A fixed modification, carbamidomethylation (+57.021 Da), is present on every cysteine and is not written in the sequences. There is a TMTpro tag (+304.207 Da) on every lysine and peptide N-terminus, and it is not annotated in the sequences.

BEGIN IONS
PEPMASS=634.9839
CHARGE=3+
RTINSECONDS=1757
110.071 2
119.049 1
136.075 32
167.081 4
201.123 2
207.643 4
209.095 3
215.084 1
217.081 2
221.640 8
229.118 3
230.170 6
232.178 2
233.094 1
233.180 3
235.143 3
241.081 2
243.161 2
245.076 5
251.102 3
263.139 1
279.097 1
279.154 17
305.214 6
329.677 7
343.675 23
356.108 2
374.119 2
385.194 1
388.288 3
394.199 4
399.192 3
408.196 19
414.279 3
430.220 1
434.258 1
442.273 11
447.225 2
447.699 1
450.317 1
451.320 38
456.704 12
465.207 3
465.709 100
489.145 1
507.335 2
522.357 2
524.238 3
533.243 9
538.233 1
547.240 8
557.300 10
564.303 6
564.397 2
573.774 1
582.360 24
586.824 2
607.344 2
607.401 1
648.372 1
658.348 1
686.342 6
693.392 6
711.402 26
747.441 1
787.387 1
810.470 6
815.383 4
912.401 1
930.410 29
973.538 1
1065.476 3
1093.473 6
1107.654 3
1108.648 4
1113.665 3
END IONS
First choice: HDEEDYVEMK (confident, 99%)
Chemical formula: C70[13C]14H129N15[15N]4O28S; Calculated monoisotopic mass: 1901.9326 Da; Precursor error: -1.4 ppm; Bonds covered: 9 of 9; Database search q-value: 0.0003; Organism: Homo sapiens; Precursor neutral mass: 1901.930 Da
Marked peaks:
110.07: Imm-H
136.08: Imm-Y
201.12: int VE-CO
217.08: int DE-CO
221.64: b(1) 2+
229.12: int VE
235.14: int YV-CO
245.08: int DE
251.10: int DY-CO
263.14: int YV
279.10: int DY
279.15: b(2) 2+
305.21: intact tag
343.68: b(3) 2+
356.11: int DEE-H2O
374.12: int DEE
399.19: b(4)-H2O 2+
408.20: b(4) 2+
414.28: a(1)
442.27: b(1)
451.32: y(1)
456.70: b(5)-H2O 2+
465.71: b(5) 2+
489.15: int DEED
538.23: b(6)-H2O 2+
547.24: b(6) 2+
557.30: b(2)
582.36: y(2)
658.35: a(3)
686.34: b(3)
693.39: y(3)-H2O
711.40: y(3)
787.39: a(4)
810.47: y(4)
815.38: b(4)
912.40: b(5)-H2O
930.41: b(5)
973.54: y(5)
1065.48: a(6)
1093.47: b(6)

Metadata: The sample analysed here came from Homo sapiens. Experimental condition: material: cells. Protease used: trypsin. For these spectra the fragmentation method was HCD.